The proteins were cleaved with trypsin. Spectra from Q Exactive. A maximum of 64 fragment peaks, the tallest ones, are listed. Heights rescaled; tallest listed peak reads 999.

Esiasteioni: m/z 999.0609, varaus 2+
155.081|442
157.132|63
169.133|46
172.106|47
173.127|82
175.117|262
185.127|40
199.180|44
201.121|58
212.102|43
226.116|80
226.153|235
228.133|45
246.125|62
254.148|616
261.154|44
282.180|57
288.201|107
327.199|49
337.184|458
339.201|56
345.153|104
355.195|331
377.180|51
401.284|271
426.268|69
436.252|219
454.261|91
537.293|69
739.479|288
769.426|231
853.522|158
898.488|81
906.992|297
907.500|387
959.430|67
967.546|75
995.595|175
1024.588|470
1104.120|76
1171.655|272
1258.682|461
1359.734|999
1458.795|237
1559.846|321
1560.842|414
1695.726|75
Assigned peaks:
ion	m/z
y12	1359.734
int(PGV)	254.148
y9	1024.588
y11	1258.682
int(PG)	155.081
y14 M+1	1560.842
y17^2+ M+1	907.500
int(PGVT)	355.195
y14	1559.846
y17^2+	906.992
y6	739.479
y10	1171.655
y3	401.284
y1	175.117
y13	1458.795
y7	853.522
y2	288.201
int(PGVTV)	454.261
int(VT-CO)	173.127
y17-NH3^2+	898.488
int(PQ)	226.116
a2	157.132
int(VT)	201.121
b3	282.180
b4	339.201
int(NP)	212.102
b2	185.127
Candidates: {"AIPGVTVTSFGNNPQIILR": "99%"}
Modified residues: none
Elemental formula: C90H149N25O26
Matched intensity: 76%
Stretches of unproven order: A1-I2, G11-N12, P14-I16